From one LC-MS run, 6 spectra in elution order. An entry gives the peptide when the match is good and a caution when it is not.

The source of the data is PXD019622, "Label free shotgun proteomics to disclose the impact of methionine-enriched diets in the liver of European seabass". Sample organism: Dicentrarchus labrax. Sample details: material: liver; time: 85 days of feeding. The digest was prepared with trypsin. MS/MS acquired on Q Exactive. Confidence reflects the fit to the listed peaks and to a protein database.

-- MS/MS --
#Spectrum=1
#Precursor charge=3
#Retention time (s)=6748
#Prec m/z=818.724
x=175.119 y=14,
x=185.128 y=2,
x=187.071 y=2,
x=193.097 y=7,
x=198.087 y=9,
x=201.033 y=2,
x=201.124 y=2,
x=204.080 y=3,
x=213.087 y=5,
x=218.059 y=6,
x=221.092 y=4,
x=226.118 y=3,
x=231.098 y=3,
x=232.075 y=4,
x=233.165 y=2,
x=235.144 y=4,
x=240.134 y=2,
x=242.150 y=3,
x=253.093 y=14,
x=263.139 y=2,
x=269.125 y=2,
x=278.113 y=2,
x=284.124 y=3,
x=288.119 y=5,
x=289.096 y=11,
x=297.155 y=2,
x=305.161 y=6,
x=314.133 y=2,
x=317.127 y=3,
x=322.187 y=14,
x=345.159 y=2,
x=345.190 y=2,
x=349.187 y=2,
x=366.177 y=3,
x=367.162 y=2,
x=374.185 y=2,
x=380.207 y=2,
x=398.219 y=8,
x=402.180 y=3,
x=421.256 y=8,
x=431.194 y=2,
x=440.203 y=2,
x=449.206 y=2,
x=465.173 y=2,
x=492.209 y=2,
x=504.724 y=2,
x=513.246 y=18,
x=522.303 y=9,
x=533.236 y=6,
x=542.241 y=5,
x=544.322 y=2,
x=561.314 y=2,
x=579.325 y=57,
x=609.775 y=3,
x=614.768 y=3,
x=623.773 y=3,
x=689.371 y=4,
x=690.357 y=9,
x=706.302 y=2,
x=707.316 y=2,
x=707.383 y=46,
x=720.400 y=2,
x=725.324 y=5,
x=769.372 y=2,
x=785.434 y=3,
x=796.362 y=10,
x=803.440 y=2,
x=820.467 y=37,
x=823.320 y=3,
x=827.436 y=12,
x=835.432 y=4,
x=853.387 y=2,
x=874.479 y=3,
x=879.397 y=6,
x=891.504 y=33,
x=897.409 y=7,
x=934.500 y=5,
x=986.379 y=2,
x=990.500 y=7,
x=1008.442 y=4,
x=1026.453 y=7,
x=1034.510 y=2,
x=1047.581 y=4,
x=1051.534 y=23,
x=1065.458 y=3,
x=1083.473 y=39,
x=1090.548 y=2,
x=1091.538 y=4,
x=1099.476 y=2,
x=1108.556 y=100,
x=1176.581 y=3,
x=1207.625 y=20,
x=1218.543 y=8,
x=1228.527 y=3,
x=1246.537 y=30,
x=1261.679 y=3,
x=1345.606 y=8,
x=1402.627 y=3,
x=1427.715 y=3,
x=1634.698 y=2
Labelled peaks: 175.119 [y1]; 185.128 [internal AL]; 187.071 [internal DA]; 193.097 [internal GY-CO]; 201.124 [internal TV]; 204.080 [internal C[+57.0215]A-CO]; 213.087 [internal DP]; 218.059 [internal GC[+57.0215]]; 221.092 [internal GY]; 231.098 [internal TE]; 232.075 [internal C[+57.0215]A]; 233.165 [a2]; 235.144 [internal YV-CO]; 242.150 [internal LQ]; 253.093 [internal HD]; 263.139 [internal YV]; 284.124 [internal PDA]; 288.119 [internal DAT]; 289.096 [internal GC[+57.0215]A]; 305.161 [y2-NH3]; 317.127 [internal VGC[+57.0215]]; 322.187 [y2]; 345.159 [internal C[+57.0215]AL]; 345.190 [y6-H2O++]; 366.177 [internal LHD]; 380.207 [b3-H2O]; 398.219 [b3]; 402.180 [internal GC[+57.0215]AL]; 421.256 [y3]; 440.203 [b8-H2O++]; 449.206 [b8++]; 465.173 [internal HDPD]; 504.724 [b9-H2O++]; 513.246 [b4]; 522.303 [y4]; 533.236 [b10-H2O++]; 542.241 [b10++]; 561.314 [y5-H2O]; 579.325 [y5]; 614.768 [b11-H2O++]; 623.773 [b11++]; 689.371 [y6-H2O]; 690.357 [y6-NH3]; 707.316 [b6-H2O]; 707.383 [y6]; 725.324 [b6]; 769.372 [y21+++]; 796.362 [b7]; 803.440 [y7-NH3]; 820.467 [y7]; 874.479 [y8-NH3]; 879.397 [b8-H2O]; 891.504 [y8]; 897.409 [b8]; 1008.442 [b9-H2O]; 1026.453 [b9]; 1034.510 [y9-NH3]; 1051.534 [y9]; 1065.458 [b10-H2O]; 1083.473 [b10]; 1090.548 [y10-H2O]; 1091.538 [y10-NH3]; 1108.556 [y10]; 1207.625 [y11]; 1218.543 [a11]; 1228.527 [b11-H2O]; 1246.537 [b11]; 1345.606 [b12]; 1402.627 [b13]; 1427.715 [y13]
Likeliest peptide: FLHDPDATEGYVGC[+57.0215]ALQGTVFR with an M+1 precursor
ID confidence: 0.99
Mods: carbamidomethylation on C14

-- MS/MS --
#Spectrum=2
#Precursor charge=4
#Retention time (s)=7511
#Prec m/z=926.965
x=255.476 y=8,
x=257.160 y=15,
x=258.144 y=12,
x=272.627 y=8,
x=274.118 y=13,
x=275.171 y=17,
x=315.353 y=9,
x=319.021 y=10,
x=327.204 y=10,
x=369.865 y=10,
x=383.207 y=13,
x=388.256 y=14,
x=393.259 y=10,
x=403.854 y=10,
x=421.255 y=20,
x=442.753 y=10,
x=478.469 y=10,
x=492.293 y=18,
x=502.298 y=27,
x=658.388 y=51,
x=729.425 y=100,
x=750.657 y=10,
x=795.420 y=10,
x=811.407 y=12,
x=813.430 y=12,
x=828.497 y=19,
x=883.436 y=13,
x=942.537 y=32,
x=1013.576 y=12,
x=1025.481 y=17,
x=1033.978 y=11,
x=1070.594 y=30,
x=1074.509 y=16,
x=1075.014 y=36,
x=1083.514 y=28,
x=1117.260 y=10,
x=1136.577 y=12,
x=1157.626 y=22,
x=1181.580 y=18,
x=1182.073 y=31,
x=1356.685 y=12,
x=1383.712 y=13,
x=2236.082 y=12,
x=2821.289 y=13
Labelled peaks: 257.160 [y2-H2O]; 258.144 [y2-NH3]; 274.118 [internal WS]; 275.171 [y2]; 327.204 [internal VNL]; 383.207 [internal PVW]; 388.256 [y3]; 393.259 [a4]; 421.255 [b4]; 492.293 [b5]; 502.298 [y4]; 658.388 [y6]; 729.425 [y7]; 795.420 [b8-H2O]; 813.430 [b8]; 828.497 [y8]; 942.537 [y9]; 1013.576 [y10]; 1033.978 [b20++]; 1070.594 [y11]; 1074.509 [b21-H2O++]; 1075.014 [b21-NH3++]; 1083.514 [b21++]; 1157.626 [y12]; 1181.580 [b23++]; 1182.073 [b23++ isotope]; 1383.712 [b13]
Likeliest peptide: LGIHASSFN[+0.9840]GWVLGEHGDTSVPVWSGANVAGVNLQK
ID confidence: 0.75

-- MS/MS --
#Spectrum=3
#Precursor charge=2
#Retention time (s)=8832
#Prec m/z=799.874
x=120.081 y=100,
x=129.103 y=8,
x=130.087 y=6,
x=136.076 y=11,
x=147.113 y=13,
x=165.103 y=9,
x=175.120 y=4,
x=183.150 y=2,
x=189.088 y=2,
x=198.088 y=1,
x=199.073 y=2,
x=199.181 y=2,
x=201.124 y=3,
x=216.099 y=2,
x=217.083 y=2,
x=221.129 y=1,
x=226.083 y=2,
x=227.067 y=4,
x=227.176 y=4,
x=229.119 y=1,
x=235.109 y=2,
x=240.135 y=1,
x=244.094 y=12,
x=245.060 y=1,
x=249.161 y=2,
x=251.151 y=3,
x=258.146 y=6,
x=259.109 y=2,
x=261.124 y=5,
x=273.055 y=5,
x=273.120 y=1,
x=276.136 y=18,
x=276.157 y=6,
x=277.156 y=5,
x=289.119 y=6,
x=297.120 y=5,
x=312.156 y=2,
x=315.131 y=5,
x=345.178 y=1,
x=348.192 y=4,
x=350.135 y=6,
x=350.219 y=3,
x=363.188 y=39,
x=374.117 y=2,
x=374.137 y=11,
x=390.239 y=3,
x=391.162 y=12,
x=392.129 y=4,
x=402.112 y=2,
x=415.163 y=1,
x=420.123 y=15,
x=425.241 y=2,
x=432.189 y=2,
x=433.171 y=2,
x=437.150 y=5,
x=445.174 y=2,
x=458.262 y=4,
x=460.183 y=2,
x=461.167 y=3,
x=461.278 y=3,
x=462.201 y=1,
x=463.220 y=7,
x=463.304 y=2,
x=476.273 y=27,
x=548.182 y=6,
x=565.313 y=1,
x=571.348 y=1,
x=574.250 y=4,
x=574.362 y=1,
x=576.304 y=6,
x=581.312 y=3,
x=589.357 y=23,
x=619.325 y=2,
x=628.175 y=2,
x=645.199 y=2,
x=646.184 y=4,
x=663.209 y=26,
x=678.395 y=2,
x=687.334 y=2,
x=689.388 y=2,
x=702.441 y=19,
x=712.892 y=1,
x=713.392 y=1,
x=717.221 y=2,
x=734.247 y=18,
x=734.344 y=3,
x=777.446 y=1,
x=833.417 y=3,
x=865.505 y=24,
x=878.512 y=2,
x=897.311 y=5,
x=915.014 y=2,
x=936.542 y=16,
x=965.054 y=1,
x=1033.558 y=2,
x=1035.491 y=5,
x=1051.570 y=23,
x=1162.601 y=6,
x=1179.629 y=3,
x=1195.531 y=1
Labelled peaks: 120.081 [imm F]; 129.103 [y1-H2O]; 130.087 [y1-NH3]; 136.076 [imm Y]; 147.113 [y1]; 189.088 [internal SE-CO]; 199.073 [internal SE-H2O]; 199.181 [internal LL-CO]; 201.124 [internal LS]; 216.099 [internal QD-CO]; 217.083 [internal SE]; 227.176 [internal LL]; 235.109 [internal AY]; 244.094 [internal QD]; 245.060 [a2]; 249.161 [internal YL-CO]; 258.146 [y2-H2O]; 273.055 [b2]; 276.136 [internal FQ]; 276.157 [y2]; 277.156 [internal YL]; 315.131 [internal QDA]; 345.178 [y3-H2O]; 348.192 [internal AYL]; 350.135 [internal DAY]; 363.188 [y3]; 390.239 [internal YLL]; 391.162 [internal FQD]; 392.129 [a3]; 402.112 [b3-H2O]; 420.123 [b3]; 458.262 [y4-H2O]; 461.278 [internal AYLL]; 462.201 [internal FQDA]; 463.220 [internal DAYL]; 476.273 [y4]; 548.182 [b4]; 571.348 [y5-H2O]; 581.312 [y10-H2O++]; 589.357 [y5]; 645.199 [b5-H2O]; 646.184 [b5-NH3]; 663.209 [b5]; 702.441 [y6]; 717.221 [b6-NH3]; 734.247 [b6]; 865.505 [y7]; 897.311 [b7]; 936.542 [y8]; 1033.558 [y9-H2O]; 1051.570 [y9]; 1162.601 [y10-NH3]; 1179.629 [y10]
Likeliest peptide: C[+39.9949]EFQDAYLLLSEK
ID confidence: 0.75

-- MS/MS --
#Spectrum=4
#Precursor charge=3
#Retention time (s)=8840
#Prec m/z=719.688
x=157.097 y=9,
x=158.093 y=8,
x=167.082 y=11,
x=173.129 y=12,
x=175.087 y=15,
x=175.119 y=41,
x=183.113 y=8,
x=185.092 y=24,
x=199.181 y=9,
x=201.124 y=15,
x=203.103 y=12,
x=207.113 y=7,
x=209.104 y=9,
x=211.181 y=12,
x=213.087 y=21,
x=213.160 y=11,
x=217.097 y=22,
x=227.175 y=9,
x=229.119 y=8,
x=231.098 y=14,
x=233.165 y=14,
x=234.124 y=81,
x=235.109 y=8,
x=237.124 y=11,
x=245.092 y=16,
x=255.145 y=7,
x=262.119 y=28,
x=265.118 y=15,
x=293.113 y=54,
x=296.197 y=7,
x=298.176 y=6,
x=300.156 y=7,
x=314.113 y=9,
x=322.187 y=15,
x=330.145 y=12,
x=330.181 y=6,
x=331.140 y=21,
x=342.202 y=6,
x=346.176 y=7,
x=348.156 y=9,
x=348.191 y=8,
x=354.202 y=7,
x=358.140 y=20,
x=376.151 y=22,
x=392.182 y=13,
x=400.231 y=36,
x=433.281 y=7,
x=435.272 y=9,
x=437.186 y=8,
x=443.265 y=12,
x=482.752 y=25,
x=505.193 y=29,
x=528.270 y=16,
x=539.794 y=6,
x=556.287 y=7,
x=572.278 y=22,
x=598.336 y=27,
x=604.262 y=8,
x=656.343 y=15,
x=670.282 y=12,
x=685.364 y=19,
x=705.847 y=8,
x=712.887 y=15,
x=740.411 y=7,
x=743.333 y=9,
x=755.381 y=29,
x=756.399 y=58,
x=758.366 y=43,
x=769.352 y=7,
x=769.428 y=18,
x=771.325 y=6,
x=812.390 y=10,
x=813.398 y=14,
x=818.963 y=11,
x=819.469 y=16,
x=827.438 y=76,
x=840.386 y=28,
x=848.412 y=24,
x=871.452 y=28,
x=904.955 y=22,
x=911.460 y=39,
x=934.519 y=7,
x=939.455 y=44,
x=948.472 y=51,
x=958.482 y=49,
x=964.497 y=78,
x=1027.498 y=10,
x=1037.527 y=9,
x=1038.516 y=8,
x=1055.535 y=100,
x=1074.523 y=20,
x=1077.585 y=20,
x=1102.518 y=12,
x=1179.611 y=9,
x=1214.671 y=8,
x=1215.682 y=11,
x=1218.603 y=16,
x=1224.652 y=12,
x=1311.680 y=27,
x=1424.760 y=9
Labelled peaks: 158.093 [y1-NH3]; 175.119 [y1]; 234.124 [a2]; 245.092 [b2-NH3]; 262.119 [b2]; 298.176 [internal PSI]; 322.187 [y2]; 330.145 [internal YPS-H2O]; 330.181 [internal FSL-H2O]; 331.140 [b3-H2O]; 348.156 [internal YPS]; 348.191 [internal FSL]; 435.272 [y3]; 437.186 [internal IC[+57.0215]Y]; 528.270 [y8++]; 598.336 [y4]; 670.282 [b6]; 758.366 [y5]; 769.352 [b7]; 812.390 [a8]; 840.386 [b8]; 848.412 [y14++]; 871.452 [y6]; 904.955 [y15++]; 911.460 [a9]; 939.455 [b9]; 948.472 [y16++]; 958.482 [y7]; 1037.527 [y8-H2O]; 1038.516 [y8-NH3]; 1055.535 [y8]; 1074.523 [a10]; 1102.518 [b10]; 1218.603 [y9]
Likeliest peptide: NFSLADVAVYPSIC[+57.0215]YLFR with a sodium ion in place of a proton (+21.982 Da); the site is not settled
ID confidence: 0.90

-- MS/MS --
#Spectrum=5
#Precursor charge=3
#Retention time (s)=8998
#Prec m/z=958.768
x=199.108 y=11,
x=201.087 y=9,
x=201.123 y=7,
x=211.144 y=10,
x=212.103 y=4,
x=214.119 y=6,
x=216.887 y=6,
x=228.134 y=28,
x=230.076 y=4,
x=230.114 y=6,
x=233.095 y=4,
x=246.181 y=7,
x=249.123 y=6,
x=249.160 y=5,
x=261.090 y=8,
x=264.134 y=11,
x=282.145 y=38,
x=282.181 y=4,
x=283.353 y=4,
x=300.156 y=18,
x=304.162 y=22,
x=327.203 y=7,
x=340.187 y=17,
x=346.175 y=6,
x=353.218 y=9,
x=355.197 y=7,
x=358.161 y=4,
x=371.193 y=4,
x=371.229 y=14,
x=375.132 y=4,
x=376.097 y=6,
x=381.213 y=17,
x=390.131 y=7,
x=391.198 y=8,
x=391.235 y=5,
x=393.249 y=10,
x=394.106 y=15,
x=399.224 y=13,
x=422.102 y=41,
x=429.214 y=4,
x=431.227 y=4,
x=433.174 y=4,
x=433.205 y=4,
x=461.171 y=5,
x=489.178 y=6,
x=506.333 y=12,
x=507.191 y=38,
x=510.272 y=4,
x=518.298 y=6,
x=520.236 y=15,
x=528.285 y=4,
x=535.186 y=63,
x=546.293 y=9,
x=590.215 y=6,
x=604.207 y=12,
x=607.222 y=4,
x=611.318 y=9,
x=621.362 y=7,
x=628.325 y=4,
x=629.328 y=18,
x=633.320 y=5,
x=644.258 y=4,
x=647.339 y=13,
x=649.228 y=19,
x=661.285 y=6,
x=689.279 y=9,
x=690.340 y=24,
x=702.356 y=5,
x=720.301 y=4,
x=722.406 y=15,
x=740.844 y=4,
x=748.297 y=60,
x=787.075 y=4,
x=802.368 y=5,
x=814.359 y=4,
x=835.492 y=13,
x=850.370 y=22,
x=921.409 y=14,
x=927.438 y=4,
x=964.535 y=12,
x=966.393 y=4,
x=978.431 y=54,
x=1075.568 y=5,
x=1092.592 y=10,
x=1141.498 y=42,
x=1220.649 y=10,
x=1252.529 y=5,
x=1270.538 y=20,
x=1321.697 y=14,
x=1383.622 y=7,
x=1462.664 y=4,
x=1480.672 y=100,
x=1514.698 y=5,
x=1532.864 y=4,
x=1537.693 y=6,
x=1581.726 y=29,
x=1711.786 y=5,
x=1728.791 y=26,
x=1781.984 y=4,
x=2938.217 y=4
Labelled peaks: 199.108 [internal PT]; 201.123 [internal TV]; 211.144 [internal PL]; 214.119 [internal NV]; 228.134 [internal IN]; 249.123 [internal FT]; 282.145 [internal PTT-H2O]; 300.156 [internal PTT]; 304.162 [y2]; 327.203 [internal INV]; 340.187 [internal PLE]; 346.175 [internal FTP]; 391.198 [internal YIN]; 394.106 [a3]; 399.224 [internal VPTT]; 422.102 [b3]; 433.205 [y3]; 507.191 [a4]; 520.236 [y4]; 535.186 [b4]; 546.293 [internal PTTVF]; 633.320 [y5]; 647.339 [internal PTTVFT]; 649.228 [b5]; 690.340 [y6]; 720.301 [a6]; 740.844 [y13++]; 748.297 [b6]; 850.370 [y7]; 921.409 [y8]; 978.431 [y9]; 1141.498 [y10]; 1252.529 [y11-H2O]; 1270.538 [y11]; 1383.622 [y12]; 1462.664 [y13-H2O]; 1480.672 [y13]; 1581.726 [y14]; 1728.791 [y15]
Likeliest peptide: C[+39.9949]DYINVPTTVFTPLEYGAC[+57.0215]GLSEER
ID confidence: 0.70

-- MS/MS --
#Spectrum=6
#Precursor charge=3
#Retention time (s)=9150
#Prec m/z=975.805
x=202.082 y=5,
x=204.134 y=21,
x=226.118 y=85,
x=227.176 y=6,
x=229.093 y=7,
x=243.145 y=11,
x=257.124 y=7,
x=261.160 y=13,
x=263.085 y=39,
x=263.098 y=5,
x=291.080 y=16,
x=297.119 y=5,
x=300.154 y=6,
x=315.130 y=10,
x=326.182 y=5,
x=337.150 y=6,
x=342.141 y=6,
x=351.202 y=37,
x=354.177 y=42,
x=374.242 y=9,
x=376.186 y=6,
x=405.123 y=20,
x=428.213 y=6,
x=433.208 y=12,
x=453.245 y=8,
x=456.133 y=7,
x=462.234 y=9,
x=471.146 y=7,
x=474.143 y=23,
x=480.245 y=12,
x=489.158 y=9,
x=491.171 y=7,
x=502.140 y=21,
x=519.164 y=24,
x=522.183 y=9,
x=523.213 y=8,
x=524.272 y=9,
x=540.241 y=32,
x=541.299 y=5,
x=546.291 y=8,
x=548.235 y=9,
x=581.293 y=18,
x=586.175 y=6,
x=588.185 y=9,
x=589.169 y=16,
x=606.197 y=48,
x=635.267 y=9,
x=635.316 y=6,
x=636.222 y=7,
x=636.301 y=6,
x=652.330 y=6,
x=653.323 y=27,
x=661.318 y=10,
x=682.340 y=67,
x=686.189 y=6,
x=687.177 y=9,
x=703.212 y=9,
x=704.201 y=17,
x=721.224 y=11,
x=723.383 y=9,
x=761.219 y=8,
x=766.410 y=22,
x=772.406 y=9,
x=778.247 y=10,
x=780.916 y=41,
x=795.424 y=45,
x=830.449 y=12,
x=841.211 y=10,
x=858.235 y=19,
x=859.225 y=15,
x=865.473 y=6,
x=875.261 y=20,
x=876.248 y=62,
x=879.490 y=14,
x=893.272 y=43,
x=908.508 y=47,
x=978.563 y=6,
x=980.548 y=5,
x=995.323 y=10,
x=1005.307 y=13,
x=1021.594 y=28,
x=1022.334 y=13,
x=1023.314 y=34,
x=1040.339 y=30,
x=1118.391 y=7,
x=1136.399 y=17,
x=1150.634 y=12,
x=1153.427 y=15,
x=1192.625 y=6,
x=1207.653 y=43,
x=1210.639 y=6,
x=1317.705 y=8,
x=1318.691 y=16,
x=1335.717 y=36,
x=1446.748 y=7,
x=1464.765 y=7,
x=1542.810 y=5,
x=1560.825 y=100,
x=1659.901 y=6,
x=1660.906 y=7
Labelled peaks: 202.082 [internal NS]; 204.134 [y2]; 226.118 [internal PQ]; 227.176 [internal LI]; 229.093 [internal NN]; 257.124 [internal QQ]; 261.160 [internal FL]; 263.085 [a2]; 291.080 [b2]; 297.119 [internal QGE-H2O]; 300.154 [internal GEI]; 315.130 [internal QGE]; 351.202 [y3]; 354.177 [internal PQQ]; 374.242 [internal FLI]; 376.186 [internal DFL]; 405.123 [b3]; 428.213 [internal QGEI]; 433.208 [internal GDFL]; 453.245 [internal VPQQ]; 462.234 [y4-H2O]; 480.245 [y4]; 491.171 [a4]; 502.140 [b4-NH3]; 519.164 [b4]; 540.241 [internal PQQGE]; 581.293 [y5]; 588.185 [b5-H2O]; 589.169 [b5-NH3]; 606.197 [b5]; 653.323 [internal PQQGEI]; 682.340 [y6]; 703.212 [b6-H2O]; 704.201 [b6-NH3]; 721.224 [b6]; 723.383 [y13-H2O++]; 761.219 [b7-NH3]; 772.406 [y14-NH3++]; 778.247 [b7]; 780.916 [y14++]; 795.424 [y7]; 830.449 [y15++]; 875.261 [b8-H2O]; 876.248 [b8-NH3]; 893.272 [b8]; 908.508 [y8]; 1021.594 [y9]; 1022.334 [b9-H2O]; 1023.314 [b9-NH3]; 1040.339 [b9]; 1136.399 [b10-NH3]; 1150.634 [y10]; 1153.427 [b10]; 1207.653 [y11]; 1317.705 [y12-H2O]; 1318.691 [y12-NH3]; 1335.717 [y12]; 1446.748 [y13-NH3]; 1542.810 [y14-H2O]; 1560.825 [y14]; 1659.901 [y15]; 1660.906 [y15 isotope]
Likeliest peptide: C[+39.9949]FNNSDGDFLIVPQQGEILITTEFGK
ID confidence: 0.75